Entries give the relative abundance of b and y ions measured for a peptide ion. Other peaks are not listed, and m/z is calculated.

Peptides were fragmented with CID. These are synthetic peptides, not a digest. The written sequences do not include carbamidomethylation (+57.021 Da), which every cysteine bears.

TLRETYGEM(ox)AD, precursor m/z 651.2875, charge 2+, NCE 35
205.082	40	y2
215.139	30	b2
352.117	260	y3
371.240	160	b3
475.733	40	b8 2+
481.160	50	y4
500.283	80	b4
538.181	290	y5
544.222	80	y9 2+
549.250	480	b9 2+
584.769	999	b10 2+
600.764	10	y10 2+
601.330	390	b5
701.245	350	y6
764.394	649	b6
802.292	80	y7
821.415	120	b7
931.335	140	y8
950.458	609	b8
1087.436	170	y9
1097.493	300	b9

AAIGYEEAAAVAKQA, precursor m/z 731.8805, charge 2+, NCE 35
218.114	71	y2
256.166	18	b3
313.187	36	b4
346.208	161	y3
417.246	321	y4
429.738	18	y9 2+
476.250	54	b5
516.314	178	y5
575.791	36	y11 2+
587.351	232	y6
604.301	54	y12 2+
605.293	71	b6
623.327	196	b13 2+
658.388	250	y7
660.843	143	y13 2+
687.357	999	b14 2+
696.362	54	y14 2+
805.373	89	b8
858.468	89	y9
876.410	196	b9
947.447	268	b10
987.511	89	y10
1046.515	714	b11
1117.552	464	b12
1150.574	36	y11
1207.595	89	y12
1245.647	303	b13

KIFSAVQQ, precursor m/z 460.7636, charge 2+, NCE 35
147.076	270	y1
242.186	90	b2
275.135	420	y2
323.700	30	b6 2+
374.203	280	y3
387.729	90	b7 2+
389.255	350	b3
445.241	120	y4
476.287	100	b4
532.273	350	y5
547.324	380	b5
646.392	999	b6
679.341	170	y6
774.451	969	b7
792.425	10	y7

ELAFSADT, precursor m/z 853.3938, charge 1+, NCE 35
306.130	20	y3
314.171	40	b3
393.162	40	y4
461.239	110	b4
540.230	290	y5
548.271	140	b5
611.267	200	y6
619.309	460	b6
724.351	20	y7
734.336	999	b7

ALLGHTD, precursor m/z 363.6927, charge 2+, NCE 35
185.128	380	b2
271.632	40	y5 2+
298.213	90	b3
328.174	30	y6 2+
355.234	20	b4
429.173	190	y4
542.257	999	y5

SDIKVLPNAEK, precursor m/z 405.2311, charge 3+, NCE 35
147.113	20	y1
203.066	160	b2
272.160	10	b5 2+
279.648	500	y5 2+
316.150	30	b3
328.703	220	b6 2+
336.190	50	y6 2+
347.193	60	y3
377.229	90	b7 2+
385.724	30	y7 2+
434.250	20	b8 2+
444.245	20	b4
449.771	140	y8 2+
461.235	80	y4
469.769	10	b9 2+
506.314	999	y9 2+
534.290	30	b10 2+
543.314	100	b5
558.288	460	y5
563.827	90	y10 2+
656.398	190	b6
770.441	30	y7

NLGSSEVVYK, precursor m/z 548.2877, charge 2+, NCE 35
228.134	210	b2
285.156	30	b3
310.176	60	y2
372.188	40	b4
409.245	30	y3
491.266	50	y9 2+
508.313	20	y4
637.356	20	y5
724.388	90	y6
786.399	20	b8
811.420	100	y7
868.441	999	y8
949.463	20	b9